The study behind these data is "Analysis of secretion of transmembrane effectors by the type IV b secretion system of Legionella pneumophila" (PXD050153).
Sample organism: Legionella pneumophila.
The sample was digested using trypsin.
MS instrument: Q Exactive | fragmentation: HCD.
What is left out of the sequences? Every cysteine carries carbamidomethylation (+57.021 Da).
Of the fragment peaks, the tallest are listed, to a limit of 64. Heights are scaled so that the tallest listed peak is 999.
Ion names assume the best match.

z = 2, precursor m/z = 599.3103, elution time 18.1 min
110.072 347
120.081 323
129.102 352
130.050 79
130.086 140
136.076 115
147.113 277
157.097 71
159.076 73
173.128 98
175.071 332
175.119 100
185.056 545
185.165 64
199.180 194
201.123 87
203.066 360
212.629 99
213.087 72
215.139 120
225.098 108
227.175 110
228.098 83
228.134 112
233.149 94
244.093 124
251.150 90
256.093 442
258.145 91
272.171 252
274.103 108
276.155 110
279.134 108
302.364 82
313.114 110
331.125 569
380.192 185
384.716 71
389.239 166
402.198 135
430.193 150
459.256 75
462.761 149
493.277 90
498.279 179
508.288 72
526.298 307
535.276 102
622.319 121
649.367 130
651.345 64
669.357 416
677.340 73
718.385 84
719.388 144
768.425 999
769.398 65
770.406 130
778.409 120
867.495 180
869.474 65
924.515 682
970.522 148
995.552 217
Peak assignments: y6 at 768.425; y8 at 924.515; b4 at 331.125; b2-18 at 185.056; b3-18 at 256.093; y5 at 669.357; b2 at 203.066; y1-18 at 129.102; immonium H at 110.072; a2 at 175.071; y4 at 526.298; y1 at 147.113; y9 at 995.552; int VE[Methyl]H at 380.192; y7 at 867.495; y9^2+ at 498.279; y3 at 389.239; b5 at 430.193; y8^2+ at 462.761; y1-17 at 130.086; a5 at 402.198; int AGV at 228.134; y2 at 276.155; b4-18 at 313.114; b3 at 274.103; y2-18 at 258.145; int VE[Methyl]HL at 493.277; int HL at 251.150; int SA at 159.076; y4-18 at 508.288; int GV at 157.097; y6^2+ at 384.716; y5-18 at 651.345
Top candidate: DSAGVVE[Methyl]HLEK
How sure: high
Mods: methylation on E7
Formula: C51H84N14O19
Calculated mass: 1196.6037 Da
Share of listed intensity explained: 70%
Bond coverage: 9 of 10